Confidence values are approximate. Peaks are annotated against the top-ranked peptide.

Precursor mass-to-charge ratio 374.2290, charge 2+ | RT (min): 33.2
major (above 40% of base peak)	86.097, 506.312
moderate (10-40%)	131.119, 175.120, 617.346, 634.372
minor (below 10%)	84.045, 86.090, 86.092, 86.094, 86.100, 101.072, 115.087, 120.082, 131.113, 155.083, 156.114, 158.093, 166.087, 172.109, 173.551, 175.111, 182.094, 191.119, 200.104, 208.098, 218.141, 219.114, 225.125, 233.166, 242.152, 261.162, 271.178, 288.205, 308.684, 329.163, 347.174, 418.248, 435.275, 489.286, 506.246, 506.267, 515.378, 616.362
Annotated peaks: 86.097 -> immonium L/I, 120.082 -> immonium F, 158.093 -> y1-NH3, 175.120 -> y1, 233.166 -> LF-CO internal, 242.152 -> b3, 261.162 -> LF internal, 418.248 -> y3-NH3, 435.275 -> y3, 489.286 -> y4-NH3, 506.312 -> y4
Candidates:
* ALGALFR - long shot

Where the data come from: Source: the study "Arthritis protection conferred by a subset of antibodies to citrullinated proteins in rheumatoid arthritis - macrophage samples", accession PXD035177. The sample analysed here came from Mus musculus. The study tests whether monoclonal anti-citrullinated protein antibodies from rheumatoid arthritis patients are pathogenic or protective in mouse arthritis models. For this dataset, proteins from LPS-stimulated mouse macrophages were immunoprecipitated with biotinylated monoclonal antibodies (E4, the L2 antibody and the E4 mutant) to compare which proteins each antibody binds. Recorded for this sample: material: macrophage protein extract; treatment: LPS stimulation overnight; dose: 500 ng/ml LPS; extract: immunoprecipitation with biotinylated monoclonal antibody. Digestion protease: trypsin. Run on Orbitrap Fusion Lumos, fragmented with HCD.